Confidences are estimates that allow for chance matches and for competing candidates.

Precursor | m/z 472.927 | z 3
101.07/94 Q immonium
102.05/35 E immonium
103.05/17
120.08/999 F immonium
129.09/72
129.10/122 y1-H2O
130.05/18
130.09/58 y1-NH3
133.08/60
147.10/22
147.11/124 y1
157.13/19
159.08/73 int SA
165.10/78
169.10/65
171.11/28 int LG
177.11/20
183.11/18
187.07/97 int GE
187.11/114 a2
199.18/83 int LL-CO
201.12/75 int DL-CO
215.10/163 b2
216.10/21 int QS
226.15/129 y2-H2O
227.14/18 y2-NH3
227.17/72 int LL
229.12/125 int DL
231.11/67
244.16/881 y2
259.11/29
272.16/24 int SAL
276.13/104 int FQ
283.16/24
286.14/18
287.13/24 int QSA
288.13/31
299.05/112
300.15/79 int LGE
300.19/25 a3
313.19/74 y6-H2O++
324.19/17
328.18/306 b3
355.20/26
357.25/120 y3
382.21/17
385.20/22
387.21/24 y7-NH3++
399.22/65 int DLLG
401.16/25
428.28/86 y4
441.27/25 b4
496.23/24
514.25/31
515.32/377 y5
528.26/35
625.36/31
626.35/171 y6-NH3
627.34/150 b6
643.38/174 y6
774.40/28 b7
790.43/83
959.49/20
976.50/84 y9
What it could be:
1. VDLLGEFQSALPK | secure
Molecular formula: C65H105N15O20 | Theoretical neutral mass: 1415.7660 Da | Share of listed intensity explained: 84% | Backbone bonds with an ion: 10 of 12 | From protein: Interferon-stimulated 20 kDa exonuclease-like 2 (ISG20L2, Q9H9L3) | Taxon: Homo sapiens | Observed mass: 1415.759 Da | Residues whose order the peaks leave open: V1-D2, G5-E6

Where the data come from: The biological material was derived from Homo sapiens. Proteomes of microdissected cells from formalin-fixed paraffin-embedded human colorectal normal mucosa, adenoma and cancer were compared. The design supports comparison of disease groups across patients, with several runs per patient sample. Conditions of this sample: material: colorectal tissue, microdissected cells (FFPE); clinical group: adenoma. Digestion: trypsin. MS/MS fragmentation: HCD.